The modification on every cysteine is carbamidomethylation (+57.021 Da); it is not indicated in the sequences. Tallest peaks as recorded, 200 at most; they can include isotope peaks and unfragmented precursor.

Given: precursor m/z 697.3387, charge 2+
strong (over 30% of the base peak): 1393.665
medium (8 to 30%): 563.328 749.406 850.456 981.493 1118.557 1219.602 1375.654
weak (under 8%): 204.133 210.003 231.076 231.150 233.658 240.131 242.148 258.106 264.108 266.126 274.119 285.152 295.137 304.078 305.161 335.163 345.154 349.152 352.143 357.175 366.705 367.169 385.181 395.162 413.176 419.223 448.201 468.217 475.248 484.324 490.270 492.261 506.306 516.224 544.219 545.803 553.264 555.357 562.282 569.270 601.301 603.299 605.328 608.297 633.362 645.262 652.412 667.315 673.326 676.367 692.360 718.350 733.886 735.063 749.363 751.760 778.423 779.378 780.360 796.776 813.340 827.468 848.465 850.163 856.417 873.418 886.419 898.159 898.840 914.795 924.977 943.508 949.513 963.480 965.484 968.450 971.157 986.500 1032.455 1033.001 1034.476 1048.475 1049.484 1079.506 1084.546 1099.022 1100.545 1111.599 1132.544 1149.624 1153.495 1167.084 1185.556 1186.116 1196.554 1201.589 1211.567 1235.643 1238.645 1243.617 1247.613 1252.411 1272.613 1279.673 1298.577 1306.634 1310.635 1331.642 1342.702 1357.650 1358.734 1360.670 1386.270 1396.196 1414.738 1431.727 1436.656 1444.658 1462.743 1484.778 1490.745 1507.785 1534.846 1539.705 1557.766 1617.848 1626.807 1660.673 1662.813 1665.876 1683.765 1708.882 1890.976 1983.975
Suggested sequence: SSTHMTWGALFR (99%)
Monoisotopic mass: 1392.6609 Da; Mass error: +1.4 ppm; Bonds covered: 8 of 11; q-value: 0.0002; Protein: Exportin-5 (Xpo5, Q924C1); Protein positions: 369-380; Taxon: Mus musculus; Residues the ladder does not order: A9-R12
Assigned peaks: internal GAL (242.148), b3-H2O (258.106), y2-NH3 (305.161), internal TWG (345.154), a4 (385.181), b4-H2O (395.162), b4 (413.176), y4 (506.306), a5 (516.224), b5 (544.219), y5 (563.328), y10-H2O²⁺ (601.301), b6 (645.262), y6 (749.406), b7-H2O (813.340), y7 (850.456), y8-H2O (963.480), y8 (981.493), y9-H2O (1100.545), y9 (1118.557), y10-H2O (1201.589), y10 (1219.602), y11 (1306.634), prec (1393.665)

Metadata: Sample: Mus musculus. Sample details: treatment: proximity-dependent biotinylation of Lima1 interactors; extract: anti-biotin antibody enrichment of biotinylated peptides. The proteins underwent trypsin digestion. Data acquired on timsTOF Pro. Charge deconvolution was applied to those fragments whose charge was readable.